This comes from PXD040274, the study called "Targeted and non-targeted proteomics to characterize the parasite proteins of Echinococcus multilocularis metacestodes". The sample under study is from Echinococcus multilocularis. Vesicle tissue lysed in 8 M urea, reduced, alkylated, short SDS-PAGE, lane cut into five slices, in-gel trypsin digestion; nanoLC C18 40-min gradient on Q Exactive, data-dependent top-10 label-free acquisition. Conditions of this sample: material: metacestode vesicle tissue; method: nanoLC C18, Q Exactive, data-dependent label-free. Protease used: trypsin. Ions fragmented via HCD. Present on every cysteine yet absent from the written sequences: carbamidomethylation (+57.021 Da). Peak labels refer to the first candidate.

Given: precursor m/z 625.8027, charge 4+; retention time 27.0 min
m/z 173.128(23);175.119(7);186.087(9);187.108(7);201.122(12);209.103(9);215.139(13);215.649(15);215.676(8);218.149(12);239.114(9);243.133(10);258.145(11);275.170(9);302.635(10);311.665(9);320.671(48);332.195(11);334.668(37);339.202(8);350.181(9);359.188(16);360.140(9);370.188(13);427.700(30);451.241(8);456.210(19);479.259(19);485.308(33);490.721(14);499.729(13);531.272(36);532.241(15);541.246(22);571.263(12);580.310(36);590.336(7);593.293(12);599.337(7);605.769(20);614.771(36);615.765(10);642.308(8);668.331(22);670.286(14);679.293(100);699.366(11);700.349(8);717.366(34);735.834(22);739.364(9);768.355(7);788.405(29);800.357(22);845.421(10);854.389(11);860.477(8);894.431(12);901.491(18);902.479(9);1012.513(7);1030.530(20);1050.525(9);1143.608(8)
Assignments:
mz,ion
679.293,b12++
334.668,b5++
580.310,y5
531.272,b4
614.771,b11++
717.366,y6
427.700,b7++
788.405,y7
668.331,b5
735.834,b13++
541.246,b10-H2O++
800.357,b14++
1030.530,y9
605.769,b11-H2O++
456.210,b8++
479.259,y4
901.491,y8
359.188,y6++
670.286,b12-H2O++
490.721,b9-H2O++
370.188,b6++
499.729,b9++
215.139,internal-LT
201.122,y2-NH3
218.149,y2
854.389,b7
699.366,y6-H2O
332.195,y3
243.133,internal-EI
209.103,internal-HA
739.364,b6
186.087,internal-NA
239.114,internal-TH
360.140,internal-TEE
350.181,y6-H2O++
1143.608,y10
451.241,y8++
700.349,y6-NH3
1012.513,y9-H2O
Top candidate: CRLTHADGSTEEIELAHTFNAK [firm]
Chemical formula: C105H166N32O37S; Error: +0.2 ppm; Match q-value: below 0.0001; Protein match: Aconitate hydratase, mitochondrial (EmuJ_000158800, A0A087VZY6); Residues: 738-759; Species: Echinococcus multilocularis; Measured neutral mass: 2499.182 Da; Stretches of unproven order: C1-T4, T10-E11, A21-K22